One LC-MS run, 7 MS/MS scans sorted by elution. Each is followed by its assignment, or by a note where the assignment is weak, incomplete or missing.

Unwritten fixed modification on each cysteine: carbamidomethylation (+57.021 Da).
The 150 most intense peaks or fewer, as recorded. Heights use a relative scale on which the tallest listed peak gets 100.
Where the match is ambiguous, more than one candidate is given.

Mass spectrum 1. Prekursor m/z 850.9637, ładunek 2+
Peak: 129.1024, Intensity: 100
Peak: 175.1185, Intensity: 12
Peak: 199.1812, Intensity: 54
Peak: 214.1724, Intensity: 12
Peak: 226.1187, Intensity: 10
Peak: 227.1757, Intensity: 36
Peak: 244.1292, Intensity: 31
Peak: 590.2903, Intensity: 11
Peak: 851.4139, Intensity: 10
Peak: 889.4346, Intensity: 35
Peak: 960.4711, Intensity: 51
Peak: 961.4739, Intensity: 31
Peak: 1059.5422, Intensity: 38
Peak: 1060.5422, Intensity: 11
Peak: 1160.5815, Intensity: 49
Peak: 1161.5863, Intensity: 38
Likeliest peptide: LLADKTVAGLEANTER (prob. 90%)
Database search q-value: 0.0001 | Observed mass: 1699.913 Da | Order not fixed by the main ion series: A3-K5, G9-E11, A12-E15
Identified fragments: a2 (199.1812), y9 (960.4711), y11 (1160.5815), y10 (1059.5422), y11 isotope (1161.5863), b2 (227.1757), y8 (889.4346), internal DK (244.1292), y9 isotope (961.4739), y1 (175.1185), y5 (590.2903), y10 isotope (1060.5422)

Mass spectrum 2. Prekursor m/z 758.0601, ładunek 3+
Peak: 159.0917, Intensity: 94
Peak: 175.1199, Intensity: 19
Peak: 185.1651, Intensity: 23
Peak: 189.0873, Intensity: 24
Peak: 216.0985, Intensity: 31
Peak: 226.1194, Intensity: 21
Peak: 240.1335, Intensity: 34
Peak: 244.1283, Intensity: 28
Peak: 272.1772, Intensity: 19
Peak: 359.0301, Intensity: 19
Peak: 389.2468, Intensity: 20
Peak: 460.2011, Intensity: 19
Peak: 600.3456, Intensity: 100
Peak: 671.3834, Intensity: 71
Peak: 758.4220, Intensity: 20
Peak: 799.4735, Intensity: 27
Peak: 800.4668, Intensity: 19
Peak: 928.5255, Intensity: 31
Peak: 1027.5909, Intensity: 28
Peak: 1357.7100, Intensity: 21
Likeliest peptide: TDKDGVWIDSQVEKAPNLTR (prob. 90%)
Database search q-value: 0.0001 | Observed mass: 2271.158 Da | Order not fixed by the main ion series: T1-D4, G5-I8, D9-Q11, P16-N17, L18-T19
Identified fragments: y5 (600.3456), Imm-W (159.0917), y6 (671.3834), internal SQ (216.0985), y8 (928.5255), internal DK (244.1283), y9 (1027.5909), y7 (799.4735), a2 (189.0873), y12 (1357.7100), y3 (389.2468), y1 (175.1199), b4 (460.2011)

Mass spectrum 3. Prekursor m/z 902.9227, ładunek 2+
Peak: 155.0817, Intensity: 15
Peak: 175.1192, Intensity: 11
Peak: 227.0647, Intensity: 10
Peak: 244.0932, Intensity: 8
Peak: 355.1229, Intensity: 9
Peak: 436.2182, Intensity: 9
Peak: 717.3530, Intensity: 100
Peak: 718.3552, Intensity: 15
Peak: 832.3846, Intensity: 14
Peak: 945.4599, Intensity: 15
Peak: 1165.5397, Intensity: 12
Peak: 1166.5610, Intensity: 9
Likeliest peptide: EDQPGLGYLDPTTNER (prob. 90%)
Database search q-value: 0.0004 | Observed mass: 1803.831 Da | Order not fixed by the main ion series: E1-L6, G7-Y8, P11-E15
Identified fragments: y6 (717.3530), y6 isotope (718.3552), y8 (945.4599), internal PG (155.0817), y7 (832.3846), y10 (1165.5397), y1 (175.1192), b2-H2O (227.0647), b3-H2O (355.1229), internal DQ (244.0932)

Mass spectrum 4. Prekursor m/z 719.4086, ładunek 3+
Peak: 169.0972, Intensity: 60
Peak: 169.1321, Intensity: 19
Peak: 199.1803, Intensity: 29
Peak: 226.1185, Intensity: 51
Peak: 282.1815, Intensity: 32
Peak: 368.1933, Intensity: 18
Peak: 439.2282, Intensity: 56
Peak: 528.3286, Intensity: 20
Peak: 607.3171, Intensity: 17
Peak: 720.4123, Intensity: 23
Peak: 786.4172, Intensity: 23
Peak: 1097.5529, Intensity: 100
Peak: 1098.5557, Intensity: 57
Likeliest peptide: LLPAGAAAPALLPVDEEPQRK (prob. 60%)
Observed mass: 2155.204 Da
Identified fragments: y9 (1097.5529), internal PA (169.0972), y9 isotope (1098.5557), internal PAGAAA (439.2282), internal PQ (226.1185), internal LPA (282.1815), a2 (199.1803), y6 (786.4172), y4 (528.3286), internal PAGAA (368.1933)

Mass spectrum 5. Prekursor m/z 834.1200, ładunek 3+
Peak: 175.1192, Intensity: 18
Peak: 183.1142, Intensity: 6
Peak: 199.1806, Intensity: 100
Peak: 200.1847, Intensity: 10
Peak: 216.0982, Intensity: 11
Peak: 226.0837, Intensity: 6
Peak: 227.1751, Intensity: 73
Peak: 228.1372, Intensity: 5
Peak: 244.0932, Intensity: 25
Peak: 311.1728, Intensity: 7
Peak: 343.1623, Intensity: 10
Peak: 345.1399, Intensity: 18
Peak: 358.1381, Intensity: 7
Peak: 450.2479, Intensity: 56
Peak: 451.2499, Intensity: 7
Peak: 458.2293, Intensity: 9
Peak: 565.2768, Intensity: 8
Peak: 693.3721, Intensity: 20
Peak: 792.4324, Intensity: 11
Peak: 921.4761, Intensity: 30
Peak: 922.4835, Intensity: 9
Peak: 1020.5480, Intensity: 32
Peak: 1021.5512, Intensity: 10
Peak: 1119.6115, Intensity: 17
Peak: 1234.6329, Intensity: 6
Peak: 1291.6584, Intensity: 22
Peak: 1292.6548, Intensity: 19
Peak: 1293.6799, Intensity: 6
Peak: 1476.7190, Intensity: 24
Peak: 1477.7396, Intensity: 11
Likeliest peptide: LILTNEVAGLGGAGDVVEVKDGFAR (prob. 99%)
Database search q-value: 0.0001 | Observed mass: 2499.338 Da | Order not fixed by the main ion series: L3-L10, G11-A13, G22-A24
Identified fragments: a2 (199.1806), b2 (227.1751), y4 (450.2479), y9 (1020.5480), y8 (921.4761), internal NE (244.0932), y15 (1476.7190), y12 (1291.6584), y6 (693.3721), y12 isotope (1292.6548), internal TNE (345.1399), y1 (175.1192), y10 (1119.6115), y7 (792.4324), internal TN (216.0982), internal NEV (343.1623), y9 isotope (1021.5512), a2 isotope (200.1847), y8 isotope (922.4835), y5 (565.2768), y4 isotope (451.2499), y11 (1234.6329), internal NE-H2O (226.0837)

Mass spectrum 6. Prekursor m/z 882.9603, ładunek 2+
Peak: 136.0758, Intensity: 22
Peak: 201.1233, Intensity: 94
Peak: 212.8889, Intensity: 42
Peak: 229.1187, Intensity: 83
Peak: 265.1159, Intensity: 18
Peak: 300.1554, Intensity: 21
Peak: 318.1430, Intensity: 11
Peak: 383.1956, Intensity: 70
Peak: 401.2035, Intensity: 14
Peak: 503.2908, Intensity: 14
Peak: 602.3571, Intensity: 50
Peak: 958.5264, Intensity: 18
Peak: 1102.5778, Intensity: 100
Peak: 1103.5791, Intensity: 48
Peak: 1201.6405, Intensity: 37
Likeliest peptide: DIATYVGSGALDVGITGR (prob. 75%) / DIATYVGSGAIDVGITGR (prob. 10%)
Mass alone cannot separate the I and L versions.
Observed mass: 1763.906 Da
Identified fragments (first sequence): y12 (1102.5778), a2 (201.1233), b2 (229.1187), b4-H2O (383.1956), y6 (602.3571), y12 isotope (1103.5791), y13 (1201.6405), Imm-Y (136.0758), b3 (300.1554), y10 (958.5264), internal TY (265.1159), b4 (401.2035), y5 (503.2908)

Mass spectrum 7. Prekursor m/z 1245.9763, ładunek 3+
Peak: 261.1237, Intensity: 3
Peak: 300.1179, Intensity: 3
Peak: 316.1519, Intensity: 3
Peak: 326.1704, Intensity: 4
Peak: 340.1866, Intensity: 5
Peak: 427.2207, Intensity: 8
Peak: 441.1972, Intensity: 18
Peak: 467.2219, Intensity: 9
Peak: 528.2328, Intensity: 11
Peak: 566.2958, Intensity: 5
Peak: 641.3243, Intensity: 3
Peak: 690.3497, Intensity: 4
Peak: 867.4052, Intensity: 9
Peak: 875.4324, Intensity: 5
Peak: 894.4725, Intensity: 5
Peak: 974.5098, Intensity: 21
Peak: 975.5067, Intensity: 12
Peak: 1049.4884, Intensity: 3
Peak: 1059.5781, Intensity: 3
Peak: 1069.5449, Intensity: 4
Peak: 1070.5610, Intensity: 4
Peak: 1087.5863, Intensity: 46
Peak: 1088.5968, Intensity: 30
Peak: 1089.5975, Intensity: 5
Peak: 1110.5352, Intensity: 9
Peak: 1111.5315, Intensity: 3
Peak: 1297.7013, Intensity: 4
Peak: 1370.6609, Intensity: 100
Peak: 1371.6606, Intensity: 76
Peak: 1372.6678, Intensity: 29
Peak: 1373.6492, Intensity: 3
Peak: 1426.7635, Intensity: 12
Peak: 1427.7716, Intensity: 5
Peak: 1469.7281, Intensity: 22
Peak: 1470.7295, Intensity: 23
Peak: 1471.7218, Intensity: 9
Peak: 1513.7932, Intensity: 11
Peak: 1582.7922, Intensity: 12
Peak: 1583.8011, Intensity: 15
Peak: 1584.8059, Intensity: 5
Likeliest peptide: LHGGPLDGQVLPLESPDLDSLIVPYSETQVVYER (prob. 90%)
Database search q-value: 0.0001 | Observed mass: 3734.907 Da | Order not fixed by the main ion series: L1-D7, G8-Q9, P12-L13, P16-L21, P24-Y25, S26-E27, T28-V30, Y32-R34
Identified fragments: y11 (1370.6609), y11 isotope (1371.6606), b11 (1087.5863), b11 isotope (1088.5968), y11 2nd isotope (1372.6678), y12 isotope (1470.7295), y12 (1469.7281), b10 (974.5098), internal PDLD (441.1972), y13 isotope (1583.8011), b10 isotope (975.5067), y13 (1582.7922), b14 (1426.7635), b15 (1513.7932), y9 (1110.5352), y12 2nd isotope (1471.7218), y3 (467.2219), b9 (875.4324), y4 (566.2958), b11 2nd isotope (1089.5975), internal PLE (340.1866), b14 isotope (1427.7716), y13 2nd isotope (1584.8059), y7 (894.4725), b13 (1297.7013), b7 (690.3497), internal PLD (326.1704), internal PY (261.1237), y9 isotope (1111.5315), internal SPD (300.1179)

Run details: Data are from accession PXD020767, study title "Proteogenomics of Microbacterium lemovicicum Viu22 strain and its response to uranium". The sample under study is from Microbacterium sp. LEw-1055. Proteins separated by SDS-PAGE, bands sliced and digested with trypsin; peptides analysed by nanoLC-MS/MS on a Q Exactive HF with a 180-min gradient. Sample details: strain: Viu22. The digest was prepared with trypsin. For these measurements the instrument was Q Exactive HF.